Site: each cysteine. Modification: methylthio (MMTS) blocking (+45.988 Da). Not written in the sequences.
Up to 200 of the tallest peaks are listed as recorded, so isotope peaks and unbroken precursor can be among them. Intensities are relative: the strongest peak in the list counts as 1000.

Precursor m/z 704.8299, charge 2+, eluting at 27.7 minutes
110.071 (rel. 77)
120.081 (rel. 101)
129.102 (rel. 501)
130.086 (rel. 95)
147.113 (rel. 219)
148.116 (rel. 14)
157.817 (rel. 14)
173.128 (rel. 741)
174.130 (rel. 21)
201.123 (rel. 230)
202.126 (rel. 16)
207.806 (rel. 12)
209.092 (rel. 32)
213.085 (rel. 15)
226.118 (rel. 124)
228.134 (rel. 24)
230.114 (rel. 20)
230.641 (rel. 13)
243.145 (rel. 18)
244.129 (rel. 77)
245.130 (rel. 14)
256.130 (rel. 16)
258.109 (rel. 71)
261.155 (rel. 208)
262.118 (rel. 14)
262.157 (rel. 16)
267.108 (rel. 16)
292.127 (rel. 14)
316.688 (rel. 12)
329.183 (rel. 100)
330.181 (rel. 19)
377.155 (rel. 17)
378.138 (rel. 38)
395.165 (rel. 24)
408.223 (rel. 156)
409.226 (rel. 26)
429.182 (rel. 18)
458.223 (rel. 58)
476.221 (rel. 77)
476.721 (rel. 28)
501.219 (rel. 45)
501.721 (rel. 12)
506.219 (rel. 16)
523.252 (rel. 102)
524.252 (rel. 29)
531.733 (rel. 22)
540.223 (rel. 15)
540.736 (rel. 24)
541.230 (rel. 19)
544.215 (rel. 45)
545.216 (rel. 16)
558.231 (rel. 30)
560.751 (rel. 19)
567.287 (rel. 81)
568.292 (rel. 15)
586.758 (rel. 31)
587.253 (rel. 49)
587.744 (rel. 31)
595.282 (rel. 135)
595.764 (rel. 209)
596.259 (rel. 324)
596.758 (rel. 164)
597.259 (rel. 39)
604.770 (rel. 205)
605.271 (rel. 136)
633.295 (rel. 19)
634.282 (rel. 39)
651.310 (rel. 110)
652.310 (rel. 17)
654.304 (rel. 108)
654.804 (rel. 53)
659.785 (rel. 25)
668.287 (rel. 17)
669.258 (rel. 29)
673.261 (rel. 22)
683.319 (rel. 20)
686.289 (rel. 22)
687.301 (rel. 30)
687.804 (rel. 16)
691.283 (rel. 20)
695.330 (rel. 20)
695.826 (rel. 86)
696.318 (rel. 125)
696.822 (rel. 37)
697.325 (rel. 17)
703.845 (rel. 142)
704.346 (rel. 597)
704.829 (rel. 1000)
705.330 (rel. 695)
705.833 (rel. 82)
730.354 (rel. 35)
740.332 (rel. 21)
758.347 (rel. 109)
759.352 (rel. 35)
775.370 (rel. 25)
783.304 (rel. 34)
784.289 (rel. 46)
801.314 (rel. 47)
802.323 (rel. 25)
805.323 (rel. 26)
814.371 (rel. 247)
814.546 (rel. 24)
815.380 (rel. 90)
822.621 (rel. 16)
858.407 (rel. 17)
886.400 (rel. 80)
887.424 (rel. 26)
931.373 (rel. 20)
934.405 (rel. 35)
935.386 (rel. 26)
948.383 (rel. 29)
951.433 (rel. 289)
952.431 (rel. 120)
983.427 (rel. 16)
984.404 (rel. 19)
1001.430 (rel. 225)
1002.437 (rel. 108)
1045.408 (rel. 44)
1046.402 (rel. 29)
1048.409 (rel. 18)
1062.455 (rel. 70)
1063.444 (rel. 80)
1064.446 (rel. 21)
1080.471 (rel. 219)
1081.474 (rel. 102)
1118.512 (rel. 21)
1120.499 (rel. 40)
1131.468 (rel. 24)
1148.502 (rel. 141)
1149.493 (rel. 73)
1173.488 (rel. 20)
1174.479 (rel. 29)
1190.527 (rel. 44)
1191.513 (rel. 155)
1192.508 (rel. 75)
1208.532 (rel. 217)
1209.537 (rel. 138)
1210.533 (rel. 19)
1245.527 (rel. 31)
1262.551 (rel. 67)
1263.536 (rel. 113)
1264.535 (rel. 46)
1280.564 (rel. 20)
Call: TVQEHYQDFNK
Posterior probability: 99%
Elemental formula: C62H89N17O21; Explained intensity: 82%; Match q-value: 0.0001
Labelled peaks: 110.071 -> H immonium; 120.081 -> F immonium; 129.102 -> y1-H2O; 130.086 -> y1-NH3; 147.113 -> y1; 148.116 -> y1 M+1; 173.128 -> a2; 174.130 -> a2 M+1; 201.123 -> b2; 202.126 -> b2 M+1; 228.134 -> internal-VQ; 230.114 -> internal-QE-CO; 243.145 -> y2-H2O; 244.129 -> y2-NH3; 245.130 -> y2-NH3 M+1; 258.109 -> internal-QE; 261.155 -> y2; 262.118 -> internal-FN; 262.157 -> y2 M+1; 267.108 -> internal-EH; 292.127 -> internal-YQ; 329.183 -> b3; 377.155 -> internal-QEH-H2O; 395.165 -> internal-QEH; 408.223 -> y3; 409.226 -> y3 M+1; 458.223 -> b4; 476.221 -> y7^2+; 476.721 -> y7^2+ M+1; 501.219 -> b8^2+; 501.721 -> b8^2+ M+1; 506.219 -> y4-NH3; 523.252 -> y4; 524.252 -> y4 M+1; 531.733 -> y8-H2O^2+; 540.736 -> y8^2+; 544.215 -> internal-HYQD; 545.216 -> internal-HYQD M+1; 558.231 -> internal-QEHY; 567.287 -> a5; 568.292 -> a5 M+1; 595.282 -> b5; 595.764 -> y9-H2O^2+; 596.259 -> y9-NH3^2+; 596.758 -> y9-NH3^2+ M+1; 597.259 -> y9-NH3^2+ M+2; 604.770 -> y9^2+; 605.271 -> y9^2+ M+1; 633.295 -> y5-H2O; 634.282 -> y5-NH3; 651.310 -> y5; 652.310 -> y5 M+1; 654.304 -> y10^2+; 654.804 -> y10^2+ M+1; 695.826 -> parent-H2O^2+; 696.318 -> parent-NH3^2+; 696.822 -> parent-NH3^2+ M+1; 697.325 -> parent-NH3^2+ M+2; 704.829 -> parent^2+; 705.330 -> parent^2+ M+1; 705.833 -> parent^2+ M+2; 730.354 -> a6; 740.332 -> b6-H2O; 758.347 -> b6; 759.352 -> b6 M+1; 814.371 -> y6; 815.380 -> y6 M+1; 858.407 -> a7; 886.400 -> b7; 934.405 -> y7-NH3; 951.433 -> y7; 952.431 -> y7 M+1; 983.427 -> b8-H2O; 984.404 -> b8-NH3; 1001.430 -> b8; 1002.437 -> b8 M+1; 1062.455 -> y8-H2O; 1063.444 -> y8-NH3; 1064.446 -> y8-NH3 M+1; 1080.471 -> y8; 1081.474 -> y8 M+1; 1120.499 -> a9; 1131.468 -> b9-NH3; 1148.502 -> b9; 1190.527 -> y9-H2O; 1191.513 -> y9-NH3; 1192.508 -> y9-NH3 M+1; 1208.532 -> y9; 1209.537 -> y9 M+1; 1210.533 -> y9 M+2; 1245.527 -> b10-NH3; 1262.551 -> b10

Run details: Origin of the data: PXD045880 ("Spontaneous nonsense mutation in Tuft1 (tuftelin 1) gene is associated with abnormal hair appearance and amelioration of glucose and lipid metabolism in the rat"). Taxonomy: Rattus norvegicus. Experimental condition: strain: BXH6 recombinant inbred; material: liver; genotype: wild type. Proteolytic enzyme: trypsin. Instrument = Orbitrap Exploris 480; fragmentation = HCD.